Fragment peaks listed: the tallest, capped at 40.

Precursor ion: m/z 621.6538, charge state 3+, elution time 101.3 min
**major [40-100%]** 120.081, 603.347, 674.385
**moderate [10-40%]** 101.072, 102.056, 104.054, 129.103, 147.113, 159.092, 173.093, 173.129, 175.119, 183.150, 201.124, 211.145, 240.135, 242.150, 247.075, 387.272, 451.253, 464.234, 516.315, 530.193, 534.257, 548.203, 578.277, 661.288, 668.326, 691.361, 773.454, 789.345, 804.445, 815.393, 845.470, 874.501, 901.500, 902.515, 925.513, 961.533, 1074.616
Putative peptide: MDDSVLQLSTVASELVR, 0.99
Modified residues: none | Precursor mass error: -3.2 ppm | Bonds covered: 12 of 16 | From protein: Sorting nexin-33 (SNX33, Q8WV41) | Order not shown by the fragments: M1-D2, D3-V5, L15-V16
What each peak is: imm(Q) = 101.072 | imm(E) = 102.056 | imm(M) = 104.054 | int LS-CO = 173.129 | y1 = 175.119 | int LS = 201.124 | int LQ = 242.150 | b2 = 247.075 | y3 = 387.272 | y4 = 516.315 | b5-H2O = 530.193 | b5 = 548.203 | y5 = 603.347 | b6 = 661.288 | y6 = 674.385 | y7 = 773.454 | b7 = 789.345 | y8 = 874.501 | y9 = 961.533 | y10 = 1074.616

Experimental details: Taxonomy: Homo sapiens. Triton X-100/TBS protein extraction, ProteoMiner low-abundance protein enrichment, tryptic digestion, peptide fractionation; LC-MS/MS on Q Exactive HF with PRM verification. The sample: material: bladder tissue; method: LC-MS/MS, Q Exactive HF. enzyme=trypsin. Tandem mass spectra were obtained by HCD.